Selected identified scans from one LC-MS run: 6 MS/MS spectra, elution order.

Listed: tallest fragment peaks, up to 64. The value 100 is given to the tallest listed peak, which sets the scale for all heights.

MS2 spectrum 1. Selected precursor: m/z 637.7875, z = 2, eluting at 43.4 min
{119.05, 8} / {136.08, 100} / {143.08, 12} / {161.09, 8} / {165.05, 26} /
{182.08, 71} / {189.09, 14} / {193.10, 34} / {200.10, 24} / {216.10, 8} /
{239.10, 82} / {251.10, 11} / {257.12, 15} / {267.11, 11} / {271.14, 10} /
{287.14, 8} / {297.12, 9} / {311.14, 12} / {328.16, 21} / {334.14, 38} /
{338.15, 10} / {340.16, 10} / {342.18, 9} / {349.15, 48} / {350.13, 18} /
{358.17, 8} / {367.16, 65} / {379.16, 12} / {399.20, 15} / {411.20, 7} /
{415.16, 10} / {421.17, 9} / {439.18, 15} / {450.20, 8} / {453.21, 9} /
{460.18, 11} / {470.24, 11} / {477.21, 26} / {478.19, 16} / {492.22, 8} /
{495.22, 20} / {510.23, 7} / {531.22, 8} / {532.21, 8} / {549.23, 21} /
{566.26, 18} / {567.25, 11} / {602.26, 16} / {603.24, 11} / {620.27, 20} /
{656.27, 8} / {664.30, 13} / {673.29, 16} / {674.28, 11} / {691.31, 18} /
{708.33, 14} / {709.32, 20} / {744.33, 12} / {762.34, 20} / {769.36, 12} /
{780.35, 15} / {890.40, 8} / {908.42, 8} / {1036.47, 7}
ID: STYSQAAAQQGY
Match probability: 99%
Elemental formula: C54H79N15O21
Backbone bonds with an ion: 8 of 11
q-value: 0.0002
Measured neutral mass: 1273.560 Da
Matched peaks:
{119.05, 8} (unknown) / {136.08, 100} (Imm-Y) / {143.08, 12} (internal AA) / {161.09, 8} (a2) / {165.05, 26} (unknown) /
{182.08, 71} (y1) / {189.09, 14} (b2) / {193.10, 34} (unknown) / {200.10, 24} (internal QA) / {216.10, 8} (internal SQ) /
{239.10, 82} (y2) / {251.10, 11} (internal YS) / {257.12, 15} (internal QQ) / {267.11, 11} (unknown) / {271.14, 10} (internal QAA) /
{287.14, 8} (internal SQA) / {297.12, 9} (unknown) / {311.14, 12} (unknown) / {328.16, 21} (internal AQQ) / {334.14, 38} (b3-H2O) /
{338.15, 10} (unknown) / {340.16, 10} (unknown) / {342.18, 9} (internal QAAA) / {349.15, 48} (y3-H2O) / {350.13, 18} (y3-NH3) /
{358.17, 8} (internal SQAA) / {367.16, 65} (y3) / {379.16, 12} (internal YSQ) / {399.20, 15} (internal AAQQ) / {411.20, 7} (unknown) /
{415.16, 10} (unknown) / {421.17, 9} (b4-H2O) / {439.18, 15} (b4) / {450.20, 8} (internal YSQA) / {453.21, 9} (unknown) /
{460.18, 11} (unknown) / {470.24, 11} (unknown) / {477.21, 26} (y4-H2O) / {478.19, 16} (y4-NH3) / {492.22, 8} (unknown) /
{495.22, 20} (y4) / {510.23, 7} (unknown) / {531.22, 8} (unknown) / {532.21, 8} (unknown) / {549.23, 21} (b5-H2O) /
{566.26, 18} (y5) / {567.25, 11} (b5) / {602.26, 16} (unknown) / {603.24, 11} (unknown) / {620.27, 20} (b6-H2O) /
{656.27, 8} (unknown) / {664.30, 13} (unknown) / {673.29, 16} (unknown) / {674.28, 11} (unknown) / {691.31, 18} (b7-H2O) /
{708.33, 14} (y7) / {709.32, 20} (b7) / {744.33, 12} (unknown) / {762.34, 20} (b8-H2O) / {769.36, 12} (unknown) /
{780.35, 15} (b8) / {890.40, 8} (b9-H2O) / {908.42, 8} (b9) / {1036.47, 7} (b10)

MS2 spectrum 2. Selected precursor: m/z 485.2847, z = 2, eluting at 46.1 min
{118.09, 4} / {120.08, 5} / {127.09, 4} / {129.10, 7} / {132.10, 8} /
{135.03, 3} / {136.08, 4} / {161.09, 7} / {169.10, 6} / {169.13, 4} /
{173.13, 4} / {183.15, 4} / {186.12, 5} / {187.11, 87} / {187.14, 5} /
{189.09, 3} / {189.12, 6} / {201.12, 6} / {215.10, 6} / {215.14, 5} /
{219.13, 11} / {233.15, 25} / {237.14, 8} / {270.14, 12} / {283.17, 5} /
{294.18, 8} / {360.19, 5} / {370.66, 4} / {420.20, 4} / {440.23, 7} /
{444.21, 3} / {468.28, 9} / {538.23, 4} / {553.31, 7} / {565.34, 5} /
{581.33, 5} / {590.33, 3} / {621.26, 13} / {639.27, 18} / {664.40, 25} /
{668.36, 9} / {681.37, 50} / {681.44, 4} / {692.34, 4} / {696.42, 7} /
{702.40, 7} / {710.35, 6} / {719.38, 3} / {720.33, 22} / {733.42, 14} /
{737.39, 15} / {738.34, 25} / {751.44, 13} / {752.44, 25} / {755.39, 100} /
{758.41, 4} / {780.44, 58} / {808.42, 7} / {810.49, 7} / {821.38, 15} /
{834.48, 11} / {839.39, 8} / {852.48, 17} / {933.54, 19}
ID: KPLEPVSTV
Match probability: 90%
Elemental formula: C44H76N10O14
Backbone bonds with an ion: 5 of 8
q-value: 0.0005
Measured neutral mass: 968.555 Da
Matched peaks:
{118.09, 4} (y1) / {120.08, 5} (unknown) / {127.09, 4} (unknown) / {129.10, 7} (unknown) / {132.10, 8} (unknown) /
{135.03, 3} (unknown) / {136.08, 4} (unknown) / {161.09, 7} (unknown) / {169.10, 6} (unknown) / {169.13, 4} (unknown) /
{173.13, 4} (unknown) / {183.15, 4} (unknown) / {186.12, 5} (unknown) / {187.11, 87} (unknown) / {187.14, 5} (unknown) /
{189.09, 3} (unknown) / {189.12, 6} (unknown) / {201.12, 6} (y2-H2O) / {215.10, 6} (unknown) / {215.14, 5} (unknown) /
{219.13, 11} (y2) / {233.15, 25} (unknown) / {237.14, 8} (unknown) / {270.14, 12} (unknown) / {283.17, 5} (unknown) /
{294.18, 8} (unknown) / {360.19, 5} (unknown) / {370.66, 4} (unknown) / {420.20, 4} (unknown) / {440.23, 7} (unknown) /
{444.21, 3} (unknown) / {468.28, 9} (b4) / {538.23, 4} (unknown) / {553.31, 7} (unknown) / {565.34, 5} (b5) /
{581.33, 5} (unknown) / {590.33, 3} (unknown) / {621.26, 13} (unknown) / {639.27, 18} (unknown) / {664.40, 25} (b6) /
{668.36, 9} (unknown) / {681.37, 50} (unknown) / {681.44, 4} (unknown) / {692.34, 4} (unknown) / {696.42, 7} (unknown) /
{702.40, 7} (unknown) / {710.35, 6} (unknown) / {719.38, 3} (unknown) / {720.33, 22} (unknown) / {733.42, 14} (b7-H2O) /
{737.39, 15} (unknown) / {738.34, 25} (unknown) / {751.44, 13} (b7) / {752.44, 25} (unknown) / {755.39, 100} (unknown) /
{758.41, 4} (unknown) / {780.44, 58} (unknown) / {808.42, 7} (unknown) / {810.49, 7} (unknown) / {821.38, 15} (unknown) /
{834.48, 11} (b8-H2O) / {839.39, 8} (unknown) / {852.48, 17} (b8) / {933.54, 19} (unknown)

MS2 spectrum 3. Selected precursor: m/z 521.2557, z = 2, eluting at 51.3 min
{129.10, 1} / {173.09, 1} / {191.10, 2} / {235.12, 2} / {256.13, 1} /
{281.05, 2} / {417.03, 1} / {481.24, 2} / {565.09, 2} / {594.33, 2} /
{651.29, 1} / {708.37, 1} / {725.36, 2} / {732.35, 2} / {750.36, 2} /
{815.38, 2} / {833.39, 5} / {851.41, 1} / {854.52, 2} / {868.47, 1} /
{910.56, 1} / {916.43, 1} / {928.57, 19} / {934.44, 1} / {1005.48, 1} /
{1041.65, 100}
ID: HPWETVTTA
Match probability: 90%
Elemental formula: C47H68N12O15
Backbone bonds with an ion: 4 of 8
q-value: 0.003
Measured neutral mass: 1040.497 Da
Matched peaks:
{129.10, 1} (unknown) / {173.09, 1} (y2-H2O) / {191.10, 2} (y2) / {235.12, 2} (b2) / {256.13, 1} (unknown) /
{281.05, 2} (unknown) / {417.03, 1} (unknown) / {481.24, 2} (unknown) / {565.09, 2} (unknown) / {594.33, 2} (unknown) /
{651.29, 1} (b5) / {708.37, 1} (unknown) / {725.36, 2} (unknown) / {732.35, 2} (b6-H2O) / {750.36, 2} (b6) /
{815.38, 2} (unknown) / {833.39, 5} (b7-H2O) / {851.41, 1} (b7) / {854.52, 2} (unknown) / {868.47, 1} (unknown) /
{910.56, 1} (unknown) / {916.43, 1} (unknown) / {928.57, 19} (unknown) / {934.44, 1} (b8-H2O) / {1005.48, 1} (unknown) /
{1041.65, 100} (unknown)

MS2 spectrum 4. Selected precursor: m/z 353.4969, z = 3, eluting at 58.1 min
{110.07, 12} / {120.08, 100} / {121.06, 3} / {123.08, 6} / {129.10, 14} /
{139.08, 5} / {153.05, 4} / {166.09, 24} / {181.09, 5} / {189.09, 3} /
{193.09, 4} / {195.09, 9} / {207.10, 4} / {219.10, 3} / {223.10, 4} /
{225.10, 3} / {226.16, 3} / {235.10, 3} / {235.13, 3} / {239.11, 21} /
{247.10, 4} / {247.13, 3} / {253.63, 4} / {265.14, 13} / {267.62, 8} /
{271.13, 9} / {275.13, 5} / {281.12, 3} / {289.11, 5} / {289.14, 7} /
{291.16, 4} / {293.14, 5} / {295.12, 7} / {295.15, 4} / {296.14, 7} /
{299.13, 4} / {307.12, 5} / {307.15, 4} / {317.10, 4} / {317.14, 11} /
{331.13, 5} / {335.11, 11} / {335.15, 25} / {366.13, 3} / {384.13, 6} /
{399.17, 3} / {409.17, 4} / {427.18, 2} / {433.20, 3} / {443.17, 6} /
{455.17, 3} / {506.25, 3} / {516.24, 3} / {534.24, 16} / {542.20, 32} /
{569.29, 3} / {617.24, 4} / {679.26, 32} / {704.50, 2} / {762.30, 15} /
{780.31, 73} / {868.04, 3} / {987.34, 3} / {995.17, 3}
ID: THSAHMDIF
Match probability: 90%
Elemental formula: C46H67N13O14S
Backbone bonds with an ion: 4 of 8
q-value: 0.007
Measured neutral mass: 1057.469 Da
Matched peaks:
{110.07, 12} (Imm-H) / {120.08, 100} (Imm-F) / {121.06, 3} (unknown) / {123.08, 6} (unknown) / {129.10, 14} (unknown) /
{139.08, 5} (unknown) / {153.05, 4} (unknown) / {166.09, 24} (y1) / {181.09, 5} (unknown) / {189.09, 3} (unknown) /
{193.09, 4} (unknown) / {195.09, 9} (unknown) / {207.10, 4} (unknown) / {219.10, 3} (unknown) / {223.10, 4} (unknown) /
{225.10, 3} (internal HS) / {226.16, 3} (unknown) / {235.10, 3} (unknown) / {235.13, 3} (unknown) / {239.11, 21} (b2) /
{247.10, 4} (unknown) / {247.13, 3} (unknown) / {253.63, 4} (unknown) / {265.14, 13} (unknown) / {267.62, 8} (b5^2+) /
{271.13, 9} (unknown) / {275.13, 5} (unknown) / {281.12, 3} (unknown) / {289.11, 5} (unknown) / {289.14, 7} (unknown) /
{291.16, 4} (unknown) / {293.14, 5} (unknown) / {295.12, 7} (unknown) / {295.15, 4} (unknown) / {296.14, 7} (internal HSA) /
{299.13, 4} (unknown) / {307.12, 5} (unknown) / {307.15, 4} (unknown) / {317.10, 4} (unknown) / {317.14, 11} (unknown) /
{331.13, 5} (unknown) / {335.11, 11} (unknown) / {335.15, 25} (unknown) / {366.13, 3} (unknown) / {384.13, 6} (internal HMD) /
{399.17, 3} (unknown) / {409.17, 4} (unknown) / {427.18, 2} (internal SAHM) / {433.20, 3} (internal HSAH) / {443.17, 6} (unknown) /
{455.17, 3} (internal AHMD) / {506.25, 3} (a5) / {516.24, 3} (b5-H2O) / {534.24, 16} (b5) / {542.20, 32} (unknown) /
{569.29, 3} (unknown) / {617.24, 4} (unknown) / {679.26, 32} (unknown) / {704.50, 2} (unknown) / {762.30, 15} (b7-H2O) /
{780.31, 73} (b7) / {868.04, 3} (unknown) / {987.34, 3} (unknown) / {995.17, 3} (unknown)

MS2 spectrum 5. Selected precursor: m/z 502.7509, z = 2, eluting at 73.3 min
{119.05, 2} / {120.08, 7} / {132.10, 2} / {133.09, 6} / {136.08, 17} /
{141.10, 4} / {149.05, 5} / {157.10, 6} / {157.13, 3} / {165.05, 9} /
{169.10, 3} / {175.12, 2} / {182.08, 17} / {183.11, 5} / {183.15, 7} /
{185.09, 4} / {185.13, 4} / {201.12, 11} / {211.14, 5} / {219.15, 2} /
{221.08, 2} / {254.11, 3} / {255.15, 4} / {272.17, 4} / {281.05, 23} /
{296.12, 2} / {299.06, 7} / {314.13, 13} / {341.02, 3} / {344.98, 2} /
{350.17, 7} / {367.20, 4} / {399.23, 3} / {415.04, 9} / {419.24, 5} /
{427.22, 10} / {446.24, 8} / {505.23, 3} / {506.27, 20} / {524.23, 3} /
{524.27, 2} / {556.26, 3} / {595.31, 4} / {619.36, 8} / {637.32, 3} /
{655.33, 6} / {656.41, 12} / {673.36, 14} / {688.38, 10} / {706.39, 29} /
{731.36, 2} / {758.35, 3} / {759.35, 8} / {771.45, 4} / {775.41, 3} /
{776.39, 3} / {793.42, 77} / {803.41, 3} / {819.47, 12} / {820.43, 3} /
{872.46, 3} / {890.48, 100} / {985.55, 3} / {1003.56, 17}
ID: EVPTDLPAY
Match probability: 90%
Elemental formula: C46H69N9O16
Backbone bonds with an ion: 4 of 8
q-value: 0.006
Measured neutral mass: 1003.487 Da
Matched peaks:
{119.05, 2} (unknown) / {120.08, 7} (unknown) / {132.10, 2} (unknown) / {133.09, 6} (unknown) / {136.08, 17} (Imm-Y) /
{141.10, 4} (unknown) / {149.05, 5} (unknown) / {157.10, 6} (unknown) / {157.13, 3} (unknown) / {165.05, 9} (unknown) /
{169.10, 3} (unknown) / {175.12, 2} (unknown) / {182.08, 17} (y1) / {183.11, 5} (unknown) / {183.15, 7} (unknown) /
{185.09, 4} (unknown) / {185.13, 4} (unknown) / {201.12, 11} (a2) / {211.14, 5} (unknown) / {219.15, 2} (unknown) /
{221.08, 2} (unknown) / {254.11, 3} (unknown) / {255.15, 4} (unknown) / {272.17, 4} (unknown) / {281.05, 23} (unknown) /
{296.12, 2} (unknown) / {299.06, 7} (unknown) / {314.13, 13} (unknown) / {341.02, 3} (unknown) / {344.98, 2} (unknown) /
{350.17, 7} (y3) / {367.20, 4} (unknown) / {399.23, 3} (a4) / {415.04, 9} (unknown) / {419.24, 5} (unknown) /
{427.22, 10} (b4) / {446.24, 8} (unknown) / {505.23, 3} (unknown) / {506.27, 20} (unknown) / {524.23, 3} (b5-H2O) /
{524.27, 2} (unknown) / {556.26, 3} (unknown) / {595.31, 4} (unknown) / {619.36, 8} (unknown) / {637.32, 3} (b6-H2O) /
{655.33, 6} (b6) / {656.41, 12} (unknown) / {673.36, 14} (unknown) / {688.38, 10} (unknown) / {706.39, 29} (unknown) /
{731.36, 2} (unknown) / {758.35, 3} (unknown) / {759.35, 8} (unknown) / {771.45, 4} (unknown) / {775.41, 3} (unknown) /
{776.39, 3} (y7) / {793.42, 77} (unknown) / {803.41, 3} (unknown) / {819.47, 12} (unknown) / {820.43, 3} (unknown) /
{872.46, 3} (unknown) / {890.48, 100} (unknown) / {985.55, 3} (unknown) / {1003.56, 17} (unknown)

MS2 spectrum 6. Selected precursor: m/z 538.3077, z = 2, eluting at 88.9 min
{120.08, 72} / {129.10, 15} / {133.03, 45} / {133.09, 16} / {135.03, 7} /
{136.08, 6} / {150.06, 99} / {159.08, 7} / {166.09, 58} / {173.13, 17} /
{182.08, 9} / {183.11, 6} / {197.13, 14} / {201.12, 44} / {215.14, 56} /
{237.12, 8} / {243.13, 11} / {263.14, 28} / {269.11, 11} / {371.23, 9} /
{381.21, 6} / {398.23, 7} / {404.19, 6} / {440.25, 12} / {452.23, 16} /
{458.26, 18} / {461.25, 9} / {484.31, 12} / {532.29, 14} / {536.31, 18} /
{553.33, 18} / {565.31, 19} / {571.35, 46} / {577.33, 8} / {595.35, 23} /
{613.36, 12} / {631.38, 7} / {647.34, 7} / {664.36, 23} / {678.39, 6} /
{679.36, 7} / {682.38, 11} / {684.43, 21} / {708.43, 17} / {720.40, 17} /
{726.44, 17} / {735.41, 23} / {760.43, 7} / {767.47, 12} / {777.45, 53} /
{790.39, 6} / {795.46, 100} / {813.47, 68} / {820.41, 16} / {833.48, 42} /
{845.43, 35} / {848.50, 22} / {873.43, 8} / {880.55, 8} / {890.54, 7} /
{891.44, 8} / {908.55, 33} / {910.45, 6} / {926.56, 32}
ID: EIIKEISIM
Match probability: 99%
Elemental formula: C48H86N10O15S
Backbone bonds with an ion: 7 of 8
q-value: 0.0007
Measured neutral mass: 1074.601 Da
Matched peaks:
{120.08, 72} (unknown) / {129.10, 15} (unknown) / {133.03, 45} (unknown) / {133.09, 16} (unknown) / {135.03, 7} (unknown) /
{136.08, 6} (unknown) / {150.06, 99} (y1) / {159.08, 7} (unknown) / {166.09, 58} (unknown) / {173.13, 17} (internal IS-CO) /
{182.08, 9} (unknown) / {183.11, 6} (internal IS-H2O) / {197.13, 14} (unknown) / {201.12, 44} (internal IS) / {215.14, 56} (a2) /
{237.12, 8} (unknown) / {243.13, 11} (b2) / {263.14, 28} (y2) / {269.11, 11} (unknown) / {371.23, 9} (internal IKE) /
{381.21, 6} (unknown) / {398.23, 7} (b7-H2O^2+) / {404.19, 6} (unknown) / {440.25, 12} (unknown) / {452.23, 16} (unknown) /
{458.26, 18} (internal KEIS) / {461.25, 9} (unknown) / {484.31, 12} (b4) / {532.29, 14} (unknown) / {536.31, 18} (unknown) /
{553.33, 18} (unknown) / {565.31, 19} (unknown) / {571.35, 46} (unknown) / {577.33, 8} (unknown) / {595.35, 23} (b5-H2O) /
{613.36, 12} (b5) / {631.38, 7} (unknown) / {647.34, 7} (unknown) / {664.36, 23} (unknown) / {678.39, 6} (unknown) /
{679.36, 7} (unknown) / {682.38, 11} (unknown) / {684.43, 21} (unknown) / {708.43, 17} (b6-H2O) / {720.40, 17} (y6) /
{726.44, 17} (b6) / {735.41, 23} (unknown) / {760.43, 7} (unknown) / {767.47, 12} (unknown) / {777.45, 53} (unknown) /
{790.39, 6} (unknown) / {795.46, 100} (b7-H2O) / {813.47, 68} (b7) / {820.41, 16} (unknown) / {833.48, 42} (y7) /
{845.43, 35} (unknown) / {848.50, 22} (unknown) / {873.43, 8} (unknown) / {880.55, 8} (unknown) / {890.54, 7} (unknown) /
{891.44, 8} (unknown) / {908.55, 33} (b8-H2O) / {910.45, 6} (unknown) / {926.56, 32} (b8)

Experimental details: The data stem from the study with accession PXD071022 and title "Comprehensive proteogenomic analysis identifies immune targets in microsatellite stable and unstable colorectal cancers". The sample was taken from Homo sapiens. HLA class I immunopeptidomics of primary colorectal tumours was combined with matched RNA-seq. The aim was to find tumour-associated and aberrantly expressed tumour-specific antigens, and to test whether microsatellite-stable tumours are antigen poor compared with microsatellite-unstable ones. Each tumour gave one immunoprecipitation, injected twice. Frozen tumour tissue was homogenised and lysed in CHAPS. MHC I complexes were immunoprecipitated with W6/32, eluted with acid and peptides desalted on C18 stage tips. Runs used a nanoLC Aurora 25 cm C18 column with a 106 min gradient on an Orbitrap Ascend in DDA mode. Sample conditions: material: primary tumor tissue (colon); clinical group: colorectal adenocarcinoma; extract: HLA class I peptides (W6/32 immunoprecipitation). Proteolytic digestion was not part of the sample preparation. Mass spectrometer: Orbitrap Ascend.